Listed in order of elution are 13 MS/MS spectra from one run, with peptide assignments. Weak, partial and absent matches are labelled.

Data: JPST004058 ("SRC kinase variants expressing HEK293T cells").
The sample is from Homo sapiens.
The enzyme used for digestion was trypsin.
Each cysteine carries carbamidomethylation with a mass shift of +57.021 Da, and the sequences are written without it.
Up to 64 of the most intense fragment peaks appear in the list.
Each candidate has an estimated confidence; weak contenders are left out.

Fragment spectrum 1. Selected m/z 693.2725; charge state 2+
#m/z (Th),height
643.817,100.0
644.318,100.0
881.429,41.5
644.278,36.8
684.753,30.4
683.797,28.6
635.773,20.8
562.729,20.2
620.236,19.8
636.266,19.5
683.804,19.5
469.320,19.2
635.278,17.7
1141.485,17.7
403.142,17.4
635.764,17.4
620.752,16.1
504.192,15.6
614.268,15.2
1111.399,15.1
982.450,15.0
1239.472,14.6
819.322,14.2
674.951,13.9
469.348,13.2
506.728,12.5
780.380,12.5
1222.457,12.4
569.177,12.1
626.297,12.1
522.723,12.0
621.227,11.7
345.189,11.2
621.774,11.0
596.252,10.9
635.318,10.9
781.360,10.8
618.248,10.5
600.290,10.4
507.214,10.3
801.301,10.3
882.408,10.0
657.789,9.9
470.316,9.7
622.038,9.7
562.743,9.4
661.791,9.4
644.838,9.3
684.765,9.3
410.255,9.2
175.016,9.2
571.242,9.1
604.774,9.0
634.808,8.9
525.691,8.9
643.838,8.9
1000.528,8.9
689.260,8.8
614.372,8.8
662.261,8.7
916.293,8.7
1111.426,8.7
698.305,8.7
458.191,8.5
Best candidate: not identified

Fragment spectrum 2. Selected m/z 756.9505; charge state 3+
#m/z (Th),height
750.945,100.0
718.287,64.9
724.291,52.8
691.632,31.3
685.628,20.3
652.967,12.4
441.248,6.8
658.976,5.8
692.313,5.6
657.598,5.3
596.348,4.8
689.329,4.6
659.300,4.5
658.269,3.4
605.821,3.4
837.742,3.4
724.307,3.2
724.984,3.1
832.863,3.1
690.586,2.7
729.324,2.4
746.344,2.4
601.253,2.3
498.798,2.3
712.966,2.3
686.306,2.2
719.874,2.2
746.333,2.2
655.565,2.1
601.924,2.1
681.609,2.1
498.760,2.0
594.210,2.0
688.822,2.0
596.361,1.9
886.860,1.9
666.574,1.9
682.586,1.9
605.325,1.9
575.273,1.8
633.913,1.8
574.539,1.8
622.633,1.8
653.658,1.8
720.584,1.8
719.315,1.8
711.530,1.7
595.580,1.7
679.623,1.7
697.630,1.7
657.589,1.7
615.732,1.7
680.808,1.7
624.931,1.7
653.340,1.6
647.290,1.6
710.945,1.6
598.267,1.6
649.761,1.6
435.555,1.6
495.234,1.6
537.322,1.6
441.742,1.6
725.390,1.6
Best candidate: EAAS(+79.97)S(+79.97)GDDS(+79.97)GRDREPPVQR (moderate)
Peak annotations: 596.35 y5, 725.39 y6, 441.25 y7²⁺, 498.76 y8²⁺, 605.33 y10²⁺, 688.82 y11²⁺, 746.33 y12²⁺, 666.57 y16³⁺, 724.29 p-H3PO4³⁺, 750.95 p-H2O³⁺

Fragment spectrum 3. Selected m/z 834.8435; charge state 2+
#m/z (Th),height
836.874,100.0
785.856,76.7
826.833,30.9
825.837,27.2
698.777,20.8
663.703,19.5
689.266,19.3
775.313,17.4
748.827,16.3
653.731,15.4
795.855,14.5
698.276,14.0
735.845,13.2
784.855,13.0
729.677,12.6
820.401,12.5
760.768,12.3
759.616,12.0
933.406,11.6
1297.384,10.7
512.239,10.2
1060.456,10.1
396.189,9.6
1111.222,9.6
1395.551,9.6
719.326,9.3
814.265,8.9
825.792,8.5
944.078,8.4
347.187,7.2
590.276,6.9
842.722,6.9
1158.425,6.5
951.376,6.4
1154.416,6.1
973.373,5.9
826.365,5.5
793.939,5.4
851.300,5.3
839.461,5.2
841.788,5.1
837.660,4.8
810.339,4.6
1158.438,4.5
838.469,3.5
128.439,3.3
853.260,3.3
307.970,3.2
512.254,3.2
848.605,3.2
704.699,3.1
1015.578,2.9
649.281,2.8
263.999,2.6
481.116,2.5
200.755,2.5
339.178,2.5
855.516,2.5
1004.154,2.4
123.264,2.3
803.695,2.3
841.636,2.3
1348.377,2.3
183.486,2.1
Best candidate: SSVHTGS(+79.97)DVEQDAEK (moderate); or SSVHT(+79.97)GSDVEQDAEK (very weak)
Protein match: MYND-type zinc finger-containing chromatin reader ZMYND8 (ZMYND8, Q9ULU4)
Peak annotations under the best match: 347.19 y3, 590.28 y5, 719.33 y6, 933.41 y8, 1395.55 y12, 698.28 y12²⁺, 512.24 b5, 851.30 b8, 649.28 y12-H3PO4²⁺, 689.27 y12-H2O²⁺, 785.86 p-H3PO4²⁺, 825.84 p-H2O²⁺, 698.78 y12²⁺+i

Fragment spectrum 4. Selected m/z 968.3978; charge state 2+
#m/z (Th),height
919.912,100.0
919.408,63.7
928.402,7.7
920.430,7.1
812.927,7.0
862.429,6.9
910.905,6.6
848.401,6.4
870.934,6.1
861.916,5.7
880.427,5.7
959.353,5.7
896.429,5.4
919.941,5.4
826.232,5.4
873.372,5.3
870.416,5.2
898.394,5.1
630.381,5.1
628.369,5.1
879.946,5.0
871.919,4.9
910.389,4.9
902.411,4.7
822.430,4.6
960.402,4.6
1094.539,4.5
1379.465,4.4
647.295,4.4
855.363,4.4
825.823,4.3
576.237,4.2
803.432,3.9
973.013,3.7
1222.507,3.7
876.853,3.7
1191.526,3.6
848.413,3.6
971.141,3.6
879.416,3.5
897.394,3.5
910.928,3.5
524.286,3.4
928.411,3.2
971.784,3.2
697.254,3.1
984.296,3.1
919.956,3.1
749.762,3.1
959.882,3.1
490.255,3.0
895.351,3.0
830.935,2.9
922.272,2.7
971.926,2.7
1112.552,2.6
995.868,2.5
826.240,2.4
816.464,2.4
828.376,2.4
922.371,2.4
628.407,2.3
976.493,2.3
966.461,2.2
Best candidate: no reliable match

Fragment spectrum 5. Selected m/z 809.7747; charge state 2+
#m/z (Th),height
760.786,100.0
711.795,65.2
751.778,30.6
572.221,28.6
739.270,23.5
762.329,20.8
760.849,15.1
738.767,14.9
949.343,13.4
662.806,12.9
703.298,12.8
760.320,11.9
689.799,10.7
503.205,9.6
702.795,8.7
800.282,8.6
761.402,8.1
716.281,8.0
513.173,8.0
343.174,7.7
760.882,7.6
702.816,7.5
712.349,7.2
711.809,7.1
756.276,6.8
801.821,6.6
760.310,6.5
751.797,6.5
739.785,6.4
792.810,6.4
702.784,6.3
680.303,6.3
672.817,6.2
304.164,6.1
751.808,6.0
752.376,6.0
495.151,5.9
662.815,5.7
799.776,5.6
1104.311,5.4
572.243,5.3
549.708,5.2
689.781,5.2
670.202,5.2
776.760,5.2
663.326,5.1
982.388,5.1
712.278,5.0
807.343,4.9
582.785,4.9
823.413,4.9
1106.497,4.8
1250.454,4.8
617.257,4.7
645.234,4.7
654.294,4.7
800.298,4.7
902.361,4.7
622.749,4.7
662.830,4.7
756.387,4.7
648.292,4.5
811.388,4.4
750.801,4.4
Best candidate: GRECS(+79.97)PTS(+79.97)S(+79.97)LER (very weak); or GRECS(+79.97)PT(+79.97)SS(+79.97)LER (very weak); or GRECS(+79.97)PT(+79.97)S(+79.97)SLER (very weak)
Peak annotations under the best match: 304.16 y2, 949.34 y7, 343.17 b3, 503.21 b4, 670.20 b5, 572.22 b5-H3PO4, 1104.31 b9-H3PO4, 760.79 p-H3PO4²⁺

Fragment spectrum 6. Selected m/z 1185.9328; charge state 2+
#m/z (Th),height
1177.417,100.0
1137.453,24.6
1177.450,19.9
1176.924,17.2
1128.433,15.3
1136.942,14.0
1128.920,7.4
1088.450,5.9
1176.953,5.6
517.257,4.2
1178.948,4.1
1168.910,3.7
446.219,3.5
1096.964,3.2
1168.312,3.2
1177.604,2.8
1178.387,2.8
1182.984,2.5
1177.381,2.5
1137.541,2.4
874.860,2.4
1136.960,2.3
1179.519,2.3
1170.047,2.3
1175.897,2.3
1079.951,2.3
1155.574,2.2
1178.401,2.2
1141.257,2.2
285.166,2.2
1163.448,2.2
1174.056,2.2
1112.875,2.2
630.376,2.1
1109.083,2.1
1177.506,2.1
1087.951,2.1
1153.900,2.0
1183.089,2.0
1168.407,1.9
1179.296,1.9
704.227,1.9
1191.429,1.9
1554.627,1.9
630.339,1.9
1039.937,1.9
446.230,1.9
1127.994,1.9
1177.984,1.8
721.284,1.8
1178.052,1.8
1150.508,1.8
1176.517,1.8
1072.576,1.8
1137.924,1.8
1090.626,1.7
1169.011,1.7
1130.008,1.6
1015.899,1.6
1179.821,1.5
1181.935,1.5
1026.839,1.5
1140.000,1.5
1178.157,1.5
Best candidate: QRGS(+79.97)ETGS(+79.97)ETHES(+79.97)DLAPSDK (very weak); or QRGS(+79.97)ET(+79.97)GSETHES(+79.97)DLAPSDK (very weak); or QRGS(+79.97)ETGSET(+79.97)HES(+79.97)DLAPSDK (very weak)
Peak annotations under the best match: 446.22 y4, 517.26 y5, 630.34 y6, 285.17 b2, 1112.88 b19²⁺, 1136.94 p-H3PO4²⁺, 1176.92 p-H2O²⁺, 1177.42 p-NH3²⁺, 1137.45 p-H3PO4²⁺+i

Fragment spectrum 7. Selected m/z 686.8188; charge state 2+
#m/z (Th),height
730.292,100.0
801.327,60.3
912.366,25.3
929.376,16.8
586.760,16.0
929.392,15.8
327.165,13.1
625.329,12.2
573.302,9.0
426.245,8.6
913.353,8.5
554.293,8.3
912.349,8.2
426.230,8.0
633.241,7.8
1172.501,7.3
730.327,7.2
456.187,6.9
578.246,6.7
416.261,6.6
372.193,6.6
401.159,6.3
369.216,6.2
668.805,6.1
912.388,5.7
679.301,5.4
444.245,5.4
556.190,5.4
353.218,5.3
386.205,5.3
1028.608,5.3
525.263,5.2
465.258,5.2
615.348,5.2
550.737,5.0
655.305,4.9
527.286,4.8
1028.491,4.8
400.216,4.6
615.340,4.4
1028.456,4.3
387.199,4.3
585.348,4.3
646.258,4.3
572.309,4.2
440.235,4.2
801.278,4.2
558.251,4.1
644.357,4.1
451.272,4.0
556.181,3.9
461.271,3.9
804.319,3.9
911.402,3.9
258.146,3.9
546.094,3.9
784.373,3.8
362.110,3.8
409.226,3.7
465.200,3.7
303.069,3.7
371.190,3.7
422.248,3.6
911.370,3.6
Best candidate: SLGSVQAPSY(+79.97)GAR (very strong)
Elemental formula: C55H90N17O22P; Mass error: +3.4 ppm; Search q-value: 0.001; Protein match: Keratin, type I cytoskeletal 18 (KRT18, P05783)
Peak annotations: 633.24 y5, 730.29 y6, 801.33 y7, 929.39 y8, 465.20 y8²⁺, 1028.46 y9, 558.25 y10²⁺, 1172.50 y11, 586.76 y11²⁺, 258.15 b3, 444.25 b5, 572.31 b6, 911.37 y8-H2O, 912.37 y8-NH3, 456.19 y8-H2O²⁺, 578.25 y11-NH3²⁺, 327.17 b4-H2O, 426.23 b5-H2O, 554.29 b6-H2O, 625.33 b7-H2O, 386.21 internal SVQA, 556.18 internal PSY(+79.97)GA

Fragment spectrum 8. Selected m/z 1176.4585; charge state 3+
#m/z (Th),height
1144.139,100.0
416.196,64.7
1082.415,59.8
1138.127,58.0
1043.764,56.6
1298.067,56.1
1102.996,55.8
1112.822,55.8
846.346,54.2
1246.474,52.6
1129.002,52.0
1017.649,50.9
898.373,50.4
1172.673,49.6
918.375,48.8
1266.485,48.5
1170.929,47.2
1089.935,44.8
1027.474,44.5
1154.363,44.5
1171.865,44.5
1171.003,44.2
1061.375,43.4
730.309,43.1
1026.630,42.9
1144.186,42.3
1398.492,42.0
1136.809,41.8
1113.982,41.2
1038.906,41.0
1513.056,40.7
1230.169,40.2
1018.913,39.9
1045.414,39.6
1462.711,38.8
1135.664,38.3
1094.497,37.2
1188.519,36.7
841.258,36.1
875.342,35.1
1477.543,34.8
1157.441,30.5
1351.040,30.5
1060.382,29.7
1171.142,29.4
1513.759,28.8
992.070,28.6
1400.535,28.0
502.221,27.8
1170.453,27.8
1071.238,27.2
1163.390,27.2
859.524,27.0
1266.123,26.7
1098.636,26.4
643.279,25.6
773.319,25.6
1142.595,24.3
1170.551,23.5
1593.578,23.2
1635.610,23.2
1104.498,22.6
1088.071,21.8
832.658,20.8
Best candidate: REESPMDVDQPS(+79.97)PSAQDTQSIAS(+79.97)DGT(+79.97)PQGEK (very weak); or REESPMDVDQPS(+79.97)PSAQDTQS(+79.97)IASDGT(+79.97)PQGEK (very weak); or REESPMDVDQPS(+79.97)PSAQDTQS(+79.97)IAS(+79.97)DGTPQGEK (very weak)
Peak annotations under the best match: 1477.54 y13, 1038.91 y19²⁺, 1170.93 y21²⁺, 502.22 b4, 730.31 b6, 1635.61 b14, 1089.94 b19²⁺, 1170.45 p-H2O³⁺

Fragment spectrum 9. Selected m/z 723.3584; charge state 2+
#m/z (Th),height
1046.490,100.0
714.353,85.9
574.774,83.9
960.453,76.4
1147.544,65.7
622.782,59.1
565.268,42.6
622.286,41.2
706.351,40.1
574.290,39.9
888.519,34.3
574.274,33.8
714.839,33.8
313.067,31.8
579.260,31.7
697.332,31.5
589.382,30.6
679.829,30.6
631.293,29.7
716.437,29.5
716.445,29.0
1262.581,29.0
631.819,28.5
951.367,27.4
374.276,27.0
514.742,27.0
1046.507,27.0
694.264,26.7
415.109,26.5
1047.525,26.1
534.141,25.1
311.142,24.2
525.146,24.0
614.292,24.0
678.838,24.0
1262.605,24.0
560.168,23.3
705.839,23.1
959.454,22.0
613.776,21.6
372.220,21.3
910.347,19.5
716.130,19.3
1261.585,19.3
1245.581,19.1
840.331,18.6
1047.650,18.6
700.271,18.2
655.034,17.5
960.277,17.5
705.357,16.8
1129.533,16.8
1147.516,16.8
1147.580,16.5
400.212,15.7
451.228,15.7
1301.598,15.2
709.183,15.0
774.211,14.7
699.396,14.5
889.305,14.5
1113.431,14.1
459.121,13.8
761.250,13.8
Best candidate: ALNTSY(+79.97)QSQLIK (weak)
Peak annotations: 716.44 y6, 959.45 y7, 1046.49 y8, 1147.54 y9, 574.27 y9²⁺, 1261.59 y10, 631.29 y10²⁺, 400.21 b4, 699.40 y6-NH3, 514.74 y8-H2O²⁺, 1129.53 y9-H2O, 565.27 y9-H2O²⁺, 622.29 y10-H2O²⁺, 622.78 y10-NH3²⁺, 678.84 y11-H2O²⁺, 840.33 b7-H2O, 714.35 p-H2O²⁺, 714.84 p-NH3²⁺, 1262.58 y10+i

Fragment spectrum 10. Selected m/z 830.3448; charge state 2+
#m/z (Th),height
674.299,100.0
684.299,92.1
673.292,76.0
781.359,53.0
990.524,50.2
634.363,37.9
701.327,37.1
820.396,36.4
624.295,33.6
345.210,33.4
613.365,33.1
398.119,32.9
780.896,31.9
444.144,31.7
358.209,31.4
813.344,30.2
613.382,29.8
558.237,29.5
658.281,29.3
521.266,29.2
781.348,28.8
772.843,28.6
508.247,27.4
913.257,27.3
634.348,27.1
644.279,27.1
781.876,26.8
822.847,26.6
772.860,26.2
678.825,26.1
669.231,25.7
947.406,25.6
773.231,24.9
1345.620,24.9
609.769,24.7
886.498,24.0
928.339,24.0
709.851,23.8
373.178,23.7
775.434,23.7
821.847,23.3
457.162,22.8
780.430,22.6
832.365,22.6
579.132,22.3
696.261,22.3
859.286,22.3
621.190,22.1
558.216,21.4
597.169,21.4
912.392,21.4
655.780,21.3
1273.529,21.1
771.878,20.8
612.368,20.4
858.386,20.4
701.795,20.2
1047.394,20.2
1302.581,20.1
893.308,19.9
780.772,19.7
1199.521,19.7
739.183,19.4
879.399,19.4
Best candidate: S(+79.97)EDEENEIIYNPK (moderate)
Peak annotations: 358.21 y3, 521.27 y4, 634.36 y5, 990.52 y8, 913.26 b7, 1345.62 y11-H2O, 928.34 b8-H3PO4, 781.36 p-H3PO4²⁺

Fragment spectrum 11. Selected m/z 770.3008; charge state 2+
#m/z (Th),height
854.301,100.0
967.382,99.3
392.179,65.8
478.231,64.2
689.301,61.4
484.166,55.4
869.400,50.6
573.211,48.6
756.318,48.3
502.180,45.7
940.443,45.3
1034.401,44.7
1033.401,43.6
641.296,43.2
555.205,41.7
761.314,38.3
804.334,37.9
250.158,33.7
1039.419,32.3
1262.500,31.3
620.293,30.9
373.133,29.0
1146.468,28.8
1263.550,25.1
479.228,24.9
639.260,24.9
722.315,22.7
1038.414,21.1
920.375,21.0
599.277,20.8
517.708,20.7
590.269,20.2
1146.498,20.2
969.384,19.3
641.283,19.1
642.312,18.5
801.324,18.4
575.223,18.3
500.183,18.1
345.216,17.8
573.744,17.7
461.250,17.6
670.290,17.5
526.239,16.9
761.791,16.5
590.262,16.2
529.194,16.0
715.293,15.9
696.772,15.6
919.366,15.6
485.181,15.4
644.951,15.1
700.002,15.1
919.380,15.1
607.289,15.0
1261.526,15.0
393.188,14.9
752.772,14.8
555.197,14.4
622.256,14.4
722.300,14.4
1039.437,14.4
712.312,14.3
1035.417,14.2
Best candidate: EDQEALDYFS(+79.97)DK (very strong)
Elemental formula: C63H91N14O29P; Mass error: +3.7 ppm; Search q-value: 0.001; Protein match: Bcl-2-associated transcription factor 1 (BCLAF1, Q9NYF8); Termini: one end was not made by the enzyme
Peak annotations: 854.30 y6, 967.38 y7, 1038.41 y8, 373.13 b3, 502.18 b4, 573.21 b5, 801.32 b7, 478.23 y4-H3PO4, 641.30 y5-H3PO4, 756.32 y6-H3PO4, 869.40 y7-H3PO4, 940.44 y8-H3PO4, 575.22 y9-H2O²⁺, 599.28 y10-H3PO4²⁺, 639.26 y10-H2O²⁺, 696.77 y11-H2O²⁺, 484.17 b4-H2O, 555.21 b5-H2O, 761.79 p-NH3²⁺, 392.18 internal LDY

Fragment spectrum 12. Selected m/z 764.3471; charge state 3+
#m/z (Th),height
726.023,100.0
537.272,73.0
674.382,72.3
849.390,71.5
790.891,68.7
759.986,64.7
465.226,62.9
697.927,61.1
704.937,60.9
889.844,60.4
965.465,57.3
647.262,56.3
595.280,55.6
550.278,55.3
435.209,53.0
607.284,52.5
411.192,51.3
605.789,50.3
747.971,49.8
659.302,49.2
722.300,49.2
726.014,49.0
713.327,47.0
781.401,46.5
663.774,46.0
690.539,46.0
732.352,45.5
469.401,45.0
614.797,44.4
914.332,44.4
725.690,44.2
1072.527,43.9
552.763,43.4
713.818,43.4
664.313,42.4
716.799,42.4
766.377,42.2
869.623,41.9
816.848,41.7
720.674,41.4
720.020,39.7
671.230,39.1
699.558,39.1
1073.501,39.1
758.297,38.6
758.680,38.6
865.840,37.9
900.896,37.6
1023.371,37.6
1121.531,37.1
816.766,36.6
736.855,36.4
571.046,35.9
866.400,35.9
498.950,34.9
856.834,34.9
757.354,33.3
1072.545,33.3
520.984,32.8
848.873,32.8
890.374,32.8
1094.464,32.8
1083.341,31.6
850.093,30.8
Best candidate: TEHQVPSSVSS(+79.97)PDDAMVSPLK (very weak); or TEHQVPSSVS(+79.97)SPDDAMVSPLK (very weak)
Peak annotations under the best match: 674.38 y6, 1072.53 y10, 663.77 y12²⁺, 713.33 y13²⁺, 848.87 y16²⁺, 595.28 b5, 866.40 b8, 965.47 b9, 614.80 y12-H3PO4²⁺, 849.39 b8-NH3, 1121.53 b11-H3PO4, 865.84 b16-H2O²⁺, 758.68 p-NH3³⁺

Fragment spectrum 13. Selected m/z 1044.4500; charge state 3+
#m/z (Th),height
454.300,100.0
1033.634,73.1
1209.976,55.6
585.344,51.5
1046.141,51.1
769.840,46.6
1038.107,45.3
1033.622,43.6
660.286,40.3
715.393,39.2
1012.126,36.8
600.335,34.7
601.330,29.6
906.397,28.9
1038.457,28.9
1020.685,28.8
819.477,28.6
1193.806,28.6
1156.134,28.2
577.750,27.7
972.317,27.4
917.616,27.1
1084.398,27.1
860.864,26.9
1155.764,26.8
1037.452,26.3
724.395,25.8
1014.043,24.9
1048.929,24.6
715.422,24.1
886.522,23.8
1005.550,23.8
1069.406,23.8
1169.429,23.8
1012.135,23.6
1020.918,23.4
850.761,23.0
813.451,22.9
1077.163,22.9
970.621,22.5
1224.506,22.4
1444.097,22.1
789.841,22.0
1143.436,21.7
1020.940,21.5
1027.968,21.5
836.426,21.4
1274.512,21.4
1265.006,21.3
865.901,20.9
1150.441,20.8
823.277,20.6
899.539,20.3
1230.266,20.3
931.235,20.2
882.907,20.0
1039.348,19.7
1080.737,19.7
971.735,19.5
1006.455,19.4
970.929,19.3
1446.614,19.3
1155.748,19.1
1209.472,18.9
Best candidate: TREEEEDSTIEASDQVS(+79.97)DDTVEMPLPK as its M+1 isotope (weak)
Peak annotations: 454.30 y4, 585.34 y5, 813.45 y7, 769.84 y13²⁺, 906.40 y16²⁺, 970.93 y17²⁺, 660.29 b11²⁺, 860.86 b15²⁺, 1444.10 b25²⁺, 1150.44 b20-H2O²⁺, 1224.51 b22-H3PO4²⁺, 1265.01 b22-NH3²⁺, 1038.11 p-H2O³⁺, 1038.46 p-NH3³⁺